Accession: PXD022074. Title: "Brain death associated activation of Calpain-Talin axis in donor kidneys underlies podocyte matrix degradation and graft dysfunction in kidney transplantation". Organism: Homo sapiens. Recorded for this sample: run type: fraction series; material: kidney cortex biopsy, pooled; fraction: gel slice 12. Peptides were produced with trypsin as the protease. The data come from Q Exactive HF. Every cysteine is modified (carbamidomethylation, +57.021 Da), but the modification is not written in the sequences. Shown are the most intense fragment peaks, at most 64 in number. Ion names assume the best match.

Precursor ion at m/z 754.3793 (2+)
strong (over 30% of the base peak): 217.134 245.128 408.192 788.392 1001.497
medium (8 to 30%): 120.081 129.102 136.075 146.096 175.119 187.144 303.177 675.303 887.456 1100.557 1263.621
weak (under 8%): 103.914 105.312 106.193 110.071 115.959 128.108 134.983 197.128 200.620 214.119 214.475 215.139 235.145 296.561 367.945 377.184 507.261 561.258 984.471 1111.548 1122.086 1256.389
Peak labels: y1+ +R = 175.119; y2+ +Q = 303.177; y4+ +EE = 561.258; y5+ +N = 675.303; y6+ +L = 788.392; y7+ +V = 887.456; y8+ +N = 1001.497; y9+ +V = 1100.557; y10+ +Y = 1263.621; b2+ +[Delta:H(2)C(2)]-AF = 245.128; b3+ +Y = 408.192; b4+ +V = 507.261; y8-NH3+ = 984.471; a2+ = 217.134; internal VN = 214.119; internal YVN = 377.184; immonium F = 120.081; immonium Y = 136.075
Rank 1: [Delta:H(2)C(2)]-AFYVNVLNEEQR
Estimated confidence: 85%
Calculated mass: 1506.7467 Da
Error: -1.8 ppm
Cleavages seen: 9 of 11
From protein: Catalase (CAT, P04040)
Residues: 445-456
Species: Homo sapiens
Residues whose order the peaks leave open: A1-F2